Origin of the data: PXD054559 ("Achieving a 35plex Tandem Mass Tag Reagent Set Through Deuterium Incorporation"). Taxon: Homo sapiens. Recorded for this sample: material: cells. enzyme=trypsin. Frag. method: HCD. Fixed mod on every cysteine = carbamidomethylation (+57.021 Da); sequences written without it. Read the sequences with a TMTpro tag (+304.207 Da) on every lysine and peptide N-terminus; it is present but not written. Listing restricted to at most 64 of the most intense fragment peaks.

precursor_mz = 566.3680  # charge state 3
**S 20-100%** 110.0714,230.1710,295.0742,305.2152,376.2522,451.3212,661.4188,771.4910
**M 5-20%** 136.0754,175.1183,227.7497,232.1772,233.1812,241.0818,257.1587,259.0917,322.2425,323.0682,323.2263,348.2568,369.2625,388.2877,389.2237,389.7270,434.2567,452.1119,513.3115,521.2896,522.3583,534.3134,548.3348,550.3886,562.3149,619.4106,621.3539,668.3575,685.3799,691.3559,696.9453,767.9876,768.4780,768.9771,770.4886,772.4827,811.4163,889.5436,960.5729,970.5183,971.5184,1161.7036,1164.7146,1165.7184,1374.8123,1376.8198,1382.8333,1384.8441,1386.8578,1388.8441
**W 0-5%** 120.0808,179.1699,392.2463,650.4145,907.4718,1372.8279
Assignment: APGVANKK
Conf.: toss-up, 45%
Lower-ranked matches: KPAAAAGAK, long shot, 5%
The fragments do not clearly separate these candidates.
Precursor neutral mass: 1696.082 Da
What each peak is (top candidate): 305.2152 = tag ion; 348.2568 = a1; 376.2522 = b1; 451.3212 = y1; 661.4188 = y7++